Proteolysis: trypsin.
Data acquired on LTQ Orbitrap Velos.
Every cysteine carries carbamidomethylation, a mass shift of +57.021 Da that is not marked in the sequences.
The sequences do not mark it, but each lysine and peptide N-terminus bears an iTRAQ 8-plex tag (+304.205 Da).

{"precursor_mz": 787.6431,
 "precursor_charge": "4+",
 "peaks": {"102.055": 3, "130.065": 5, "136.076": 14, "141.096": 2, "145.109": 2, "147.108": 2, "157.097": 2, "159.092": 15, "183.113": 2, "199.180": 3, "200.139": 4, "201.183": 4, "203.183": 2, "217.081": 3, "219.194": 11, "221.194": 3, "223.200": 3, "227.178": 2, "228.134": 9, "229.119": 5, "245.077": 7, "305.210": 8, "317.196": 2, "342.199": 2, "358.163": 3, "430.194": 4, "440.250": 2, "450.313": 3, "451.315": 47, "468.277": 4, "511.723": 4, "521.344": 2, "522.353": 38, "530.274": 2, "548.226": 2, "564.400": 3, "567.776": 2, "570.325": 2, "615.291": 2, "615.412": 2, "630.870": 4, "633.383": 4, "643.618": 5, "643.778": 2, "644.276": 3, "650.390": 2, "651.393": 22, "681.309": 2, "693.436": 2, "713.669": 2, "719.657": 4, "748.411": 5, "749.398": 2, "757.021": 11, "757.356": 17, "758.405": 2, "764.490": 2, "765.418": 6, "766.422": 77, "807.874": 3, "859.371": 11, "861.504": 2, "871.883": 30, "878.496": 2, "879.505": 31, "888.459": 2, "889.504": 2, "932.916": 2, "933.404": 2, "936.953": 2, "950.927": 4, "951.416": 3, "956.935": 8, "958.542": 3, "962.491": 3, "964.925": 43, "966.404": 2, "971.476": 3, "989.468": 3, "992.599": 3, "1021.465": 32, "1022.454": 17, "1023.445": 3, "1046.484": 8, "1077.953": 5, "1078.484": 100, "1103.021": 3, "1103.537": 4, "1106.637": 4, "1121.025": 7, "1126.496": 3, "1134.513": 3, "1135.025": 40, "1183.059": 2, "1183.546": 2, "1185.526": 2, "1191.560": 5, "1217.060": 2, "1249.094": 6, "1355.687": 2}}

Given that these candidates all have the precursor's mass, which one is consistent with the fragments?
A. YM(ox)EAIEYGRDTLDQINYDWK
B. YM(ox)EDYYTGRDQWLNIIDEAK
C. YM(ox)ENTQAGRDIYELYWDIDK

Chosen: B (YM(ox)EDYYTGRDQWLNIIDEAK).

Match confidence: near certain
Annotated peaks:
* 451.315 = y1
* 522.353 = y2
* 651.393 = y3
* 766.422 = y4
* 879.505 = y5
* 440.250 = y5++
* 992.599 = y6
* 1106.637 = y7
* 468.277 = b1
* 859.371 = b4
* 1022.454 = b5
* 1185.526 = b6
* 871.883 = b11++
* 964.925 = b12++
* 1021.465 = b13++
* 1078.484 = b14++
* 1135.025 = b15++
* 1191.560 = b16++
* 1249.094 = b17++
* 633.383 = y3-H2O
* 317.196 = y3-H2O++
* 748.411 = y4-H2O
* 749.398 = y4-NH3
* 861.504 = y5-H2O
* 1126.496 = b15-NH3++
* 1183.059 = b16-NH3++
* 200.139 = LN-CO internal
* 217.081 = ED-CO internal
* 228.134 = LN internal
* 229.119 = ID internal
* 245.077 = ED internal
* 342.199 = IID internal
* 102.055 = E immonium
* 136.076 = Y immonium
* 159.092 = W immonium
* 305.210 = tag ion